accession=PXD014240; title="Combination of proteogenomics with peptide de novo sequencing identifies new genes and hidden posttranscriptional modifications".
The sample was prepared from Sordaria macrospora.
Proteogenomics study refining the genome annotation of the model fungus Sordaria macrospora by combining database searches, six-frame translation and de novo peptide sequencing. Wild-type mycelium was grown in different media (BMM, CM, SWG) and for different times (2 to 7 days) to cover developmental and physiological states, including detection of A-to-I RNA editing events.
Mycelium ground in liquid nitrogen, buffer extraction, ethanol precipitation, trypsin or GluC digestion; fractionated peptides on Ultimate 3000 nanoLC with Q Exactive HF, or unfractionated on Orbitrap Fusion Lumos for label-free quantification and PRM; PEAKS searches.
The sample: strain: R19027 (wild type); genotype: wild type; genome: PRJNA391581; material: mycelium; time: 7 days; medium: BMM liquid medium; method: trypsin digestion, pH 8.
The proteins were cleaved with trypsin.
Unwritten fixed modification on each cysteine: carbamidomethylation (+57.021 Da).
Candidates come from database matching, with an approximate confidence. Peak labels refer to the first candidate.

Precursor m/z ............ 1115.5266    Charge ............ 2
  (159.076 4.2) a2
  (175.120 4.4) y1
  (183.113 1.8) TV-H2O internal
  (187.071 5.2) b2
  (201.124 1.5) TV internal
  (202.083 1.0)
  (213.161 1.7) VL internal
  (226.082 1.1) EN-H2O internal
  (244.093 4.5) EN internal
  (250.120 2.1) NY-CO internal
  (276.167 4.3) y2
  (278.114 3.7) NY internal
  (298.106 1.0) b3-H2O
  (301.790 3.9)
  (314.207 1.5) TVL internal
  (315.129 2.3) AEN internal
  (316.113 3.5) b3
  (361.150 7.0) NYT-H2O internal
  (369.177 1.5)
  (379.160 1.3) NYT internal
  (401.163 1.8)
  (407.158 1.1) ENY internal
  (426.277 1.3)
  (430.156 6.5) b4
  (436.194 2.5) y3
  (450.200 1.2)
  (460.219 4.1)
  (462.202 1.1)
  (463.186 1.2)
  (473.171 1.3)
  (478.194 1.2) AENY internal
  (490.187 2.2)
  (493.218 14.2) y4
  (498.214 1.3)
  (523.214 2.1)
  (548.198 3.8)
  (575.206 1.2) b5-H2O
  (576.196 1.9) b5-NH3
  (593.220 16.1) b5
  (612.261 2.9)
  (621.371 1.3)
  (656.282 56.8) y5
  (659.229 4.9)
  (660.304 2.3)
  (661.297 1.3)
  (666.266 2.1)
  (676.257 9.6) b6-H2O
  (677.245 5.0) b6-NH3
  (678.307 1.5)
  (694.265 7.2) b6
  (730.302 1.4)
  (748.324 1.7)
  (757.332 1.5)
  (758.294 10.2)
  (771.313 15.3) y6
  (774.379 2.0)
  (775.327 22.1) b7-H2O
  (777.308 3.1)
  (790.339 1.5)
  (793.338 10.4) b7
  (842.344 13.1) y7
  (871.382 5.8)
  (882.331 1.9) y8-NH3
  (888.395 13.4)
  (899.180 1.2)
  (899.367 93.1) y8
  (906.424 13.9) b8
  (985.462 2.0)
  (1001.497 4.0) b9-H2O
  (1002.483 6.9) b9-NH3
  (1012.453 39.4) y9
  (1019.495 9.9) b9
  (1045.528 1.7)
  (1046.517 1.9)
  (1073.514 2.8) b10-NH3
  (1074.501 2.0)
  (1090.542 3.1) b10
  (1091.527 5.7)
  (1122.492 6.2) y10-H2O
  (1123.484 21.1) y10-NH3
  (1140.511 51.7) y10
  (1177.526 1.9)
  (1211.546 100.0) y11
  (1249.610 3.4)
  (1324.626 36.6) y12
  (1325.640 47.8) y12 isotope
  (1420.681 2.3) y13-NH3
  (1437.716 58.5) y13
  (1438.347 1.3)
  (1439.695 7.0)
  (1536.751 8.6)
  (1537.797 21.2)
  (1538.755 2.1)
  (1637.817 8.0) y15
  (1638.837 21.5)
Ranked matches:
1) DAENYTVLLAQIGADYGCTR (confidence 99%)
Mods: only the fixed ones
Molecular formula: C95H148N26O34S
Monoisotopic mass: 2229.0372 Da
Precursor mass error: +0.6 ppm
Explained intensity: 82%
Backbone bonds with an ion: 18 of 19
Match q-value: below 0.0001
Source protein: Fimbrin (SMACR_06170, A0A8S8ZRL9)
Organism: Sordaria macrospora
Neutral mass: 2229.039 Da
Stretches of unproven order: D1-A2